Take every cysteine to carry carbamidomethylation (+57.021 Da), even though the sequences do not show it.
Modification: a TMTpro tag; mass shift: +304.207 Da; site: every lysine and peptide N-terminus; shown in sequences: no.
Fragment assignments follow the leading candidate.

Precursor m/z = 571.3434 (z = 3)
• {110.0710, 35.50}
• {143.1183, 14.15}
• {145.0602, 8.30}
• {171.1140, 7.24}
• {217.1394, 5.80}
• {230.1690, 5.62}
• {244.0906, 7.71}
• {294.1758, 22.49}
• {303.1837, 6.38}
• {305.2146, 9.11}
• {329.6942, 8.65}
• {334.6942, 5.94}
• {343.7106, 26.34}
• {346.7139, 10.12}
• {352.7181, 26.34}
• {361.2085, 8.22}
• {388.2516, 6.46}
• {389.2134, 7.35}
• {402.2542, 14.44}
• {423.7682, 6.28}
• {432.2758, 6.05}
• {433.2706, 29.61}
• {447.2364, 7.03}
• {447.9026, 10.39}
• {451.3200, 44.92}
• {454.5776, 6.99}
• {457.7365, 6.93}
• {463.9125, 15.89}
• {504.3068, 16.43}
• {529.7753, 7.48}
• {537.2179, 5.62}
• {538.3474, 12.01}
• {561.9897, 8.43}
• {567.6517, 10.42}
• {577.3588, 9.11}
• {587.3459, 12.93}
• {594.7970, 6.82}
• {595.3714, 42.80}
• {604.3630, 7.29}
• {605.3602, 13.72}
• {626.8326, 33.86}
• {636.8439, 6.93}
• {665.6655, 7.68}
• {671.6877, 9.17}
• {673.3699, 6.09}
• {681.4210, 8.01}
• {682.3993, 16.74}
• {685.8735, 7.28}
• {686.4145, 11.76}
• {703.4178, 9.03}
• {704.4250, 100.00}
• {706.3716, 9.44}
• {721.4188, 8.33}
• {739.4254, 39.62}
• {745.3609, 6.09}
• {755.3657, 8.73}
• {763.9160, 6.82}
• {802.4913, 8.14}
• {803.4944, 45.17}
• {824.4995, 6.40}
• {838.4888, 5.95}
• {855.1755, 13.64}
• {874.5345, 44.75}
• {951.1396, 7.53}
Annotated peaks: y1 +K at 451.3200, y2 +S at 538.3474, y3 +G at 595.3714, y4 +S at 682.3993, y5 +G at 739.4254, y6 +V at 838.4888, b1 +Q at 433.2706, b2 +A at 504.3068, b3 +T at 605.3602, b4 +V at 704.4250, b5 +V at 803.4944, b6 +A at 874.5345, y5-H2O at 721.4188, y5-H2O^2 at 361.2085, b3-H2O at 587.3459, b4-H2O at 686.4145, a3 at 577.3588, int. VA-CO at 143.1183, int. GS at 145.0602, int. VA at 171.1140, cleaved tag at 305.2146
Candidate: QATVVAVGSGSK
Certainty: 99%
Modifications: only the fixed ones
Mass error: -2.4 ppm
Matched intensity: 53%
Cleavages seen: 11 of 11
Neutral mass: 1711.008 Da
Termini: one end was not made by the enzyme
Order not shown by the fragments: none

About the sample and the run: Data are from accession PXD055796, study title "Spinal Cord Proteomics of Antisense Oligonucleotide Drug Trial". Species sampled: Homo sapiens. Sample details: run type: fraction series; material: spinal cord tissue; extract: high-pH reversed-phase peptide fraction; fraction: 05. Cleaved with trypsin. Measured on Orbitrap Astral (HCD).